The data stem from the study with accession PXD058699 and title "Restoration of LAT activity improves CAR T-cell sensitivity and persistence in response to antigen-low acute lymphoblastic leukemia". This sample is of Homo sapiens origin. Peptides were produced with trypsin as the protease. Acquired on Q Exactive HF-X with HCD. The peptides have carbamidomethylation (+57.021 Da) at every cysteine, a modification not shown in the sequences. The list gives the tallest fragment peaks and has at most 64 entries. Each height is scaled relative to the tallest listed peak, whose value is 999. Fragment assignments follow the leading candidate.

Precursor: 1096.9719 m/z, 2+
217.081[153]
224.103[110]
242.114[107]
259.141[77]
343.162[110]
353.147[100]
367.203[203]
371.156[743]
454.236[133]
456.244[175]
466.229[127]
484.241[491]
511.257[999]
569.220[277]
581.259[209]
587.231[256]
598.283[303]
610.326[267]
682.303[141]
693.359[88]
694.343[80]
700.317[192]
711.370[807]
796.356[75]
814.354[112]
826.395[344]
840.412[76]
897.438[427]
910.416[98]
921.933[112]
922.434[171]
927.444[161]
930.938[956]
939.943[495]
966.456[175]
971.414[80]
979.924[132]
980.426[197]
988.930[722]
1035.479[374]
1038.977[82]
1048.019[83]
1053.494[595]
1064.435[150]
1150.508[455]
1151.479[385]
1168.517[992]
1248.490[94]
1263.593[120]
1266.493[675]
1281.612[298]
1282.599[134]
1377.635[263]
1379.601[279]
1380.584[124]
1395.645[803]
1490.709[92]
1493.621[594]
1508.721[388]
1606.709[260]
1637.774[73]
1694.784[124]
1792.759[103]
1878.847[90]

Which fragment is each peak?
y(3) +GER[Label:13C(6)] 367.203
y(4) +S 454.236
y(5) +G 511.257
y(6) +V 610.326
y(7) +T 711.370
y(8) +E 840.412
y(9) +G 897.438
y(10) +S[Phospho] 1064.435
y(11) +S 1151.479
y(12) +D 1266.493
y(14) +NI 1493.621
y(15) +I 1606.709
y(17) +GE 1792.759
y(19)^2+ +PS 988.930
b(2) +SE 217.081
b(6) 587.231
b(7) +I 700.317
b(8) +N 814.354
b(9) +I 927.444
y(7)-18 693.359
y(7)-17 694.343
y(10)-98 966.456
y(11)-98 1053.494
y(12)-98 1168.517
y(12)-18 1248.490
y(13)-98 1281.612
y(14)-98 1395.645
y(15)-98 1508.721
y(16)-98 1637.774
y(17)-98 1694.784
y(19)-98^2+ 939.943
y(19)-18^2+ 979.924
y(19)-17^2+ 980.426
b(6)-18 569.220
b(7)-18 682.303
b(8)-18 796.356
b(9)-17 910.416
int. PSG-18 224.103
int. PSG 242.114
int. NID 343.162
int. EPSG 371.156
int. INID 456.244
int. PSGEI 484.241
int. PSGEIN 598.283

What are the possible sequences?
SEPSGEINIDSS[Phospho]GETVGSGER[Label:13C(6)]
Posterior probability: 0.99
Could also be: none found

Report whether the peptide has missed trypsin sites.
No missed cleavages.

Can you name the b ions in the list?
b2, b6, b7, b8 and b9.

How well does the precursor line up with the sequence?
The theoretical value, m/z 1096.9680, yields a relative error of +3.6 ppm.